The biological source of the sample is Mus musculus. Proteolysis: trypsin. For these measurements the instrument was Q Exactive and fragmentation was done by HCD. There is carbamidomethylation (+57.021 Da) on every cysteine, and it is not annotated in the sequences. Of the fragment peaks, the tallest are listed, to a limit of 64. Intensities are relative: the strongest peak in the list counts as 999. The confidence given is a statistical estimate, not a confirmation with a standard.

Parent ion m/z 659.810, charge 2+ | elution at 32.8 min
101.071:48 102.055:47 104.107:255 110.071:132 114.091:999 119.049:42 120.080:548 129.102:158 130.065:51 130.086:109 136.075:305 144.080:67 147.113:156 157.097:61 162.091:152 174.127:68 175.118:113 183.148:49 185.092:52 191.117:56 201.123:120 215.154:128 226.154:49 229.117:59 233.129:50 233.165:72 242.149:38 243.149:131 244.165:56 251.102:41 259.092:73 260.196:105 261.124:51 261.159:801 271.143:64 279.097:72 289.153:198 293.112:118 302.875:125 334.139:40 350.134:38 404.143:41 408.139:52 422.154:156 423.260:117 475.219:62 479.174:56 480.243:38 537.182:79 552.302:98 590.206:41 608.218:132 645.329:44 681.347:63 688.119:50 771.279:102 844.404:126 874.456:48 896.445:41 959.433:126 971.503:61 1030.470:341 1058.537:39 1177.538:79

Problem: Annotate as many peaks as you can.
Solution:
147.113 y1 +K
260.196 y2 +I
423.260 y3 +Y
552.302 y4 +E
681.347 y5 +E
844.404 y6 +Y
959.433 y7 +D
1030.470 y8 +A
1177.538 y9 +F
289.153 b2 +(ac)-VF
475.219 b4 +AD
129.102 y1-H2O
130.086 y1-NH3
271.143 b2-H2O
114.091 a1
261.159 a2
251.102 internal-DY-CO
259.092 internal-EE
279.097 internal-DY
293.112 internal-YE
334.139 internal-FAD
350.134 internal-ADY
404.143 internal-YEE-H2O
408.139 internal-DYE
422.154 internal-YEE
479.174 internal-ADYE
537.182 internal-DYEE
102.055 imm(E)
120.080 imm(F)
136.075 imm(Y)

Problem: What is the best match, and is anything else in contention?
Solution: (ac)-VFADYEEYIK
Est. probability: 85%

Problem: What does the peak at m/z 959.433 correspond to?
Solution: Ion y7 is the peak at m/z 959.433: the last 7 residues (DYEEYIK), charge 1+.

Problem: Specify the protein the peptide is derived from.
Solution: Glycogen phosphorylase, muscle form (Pygm, Q9WUB3), residues 774 to 783.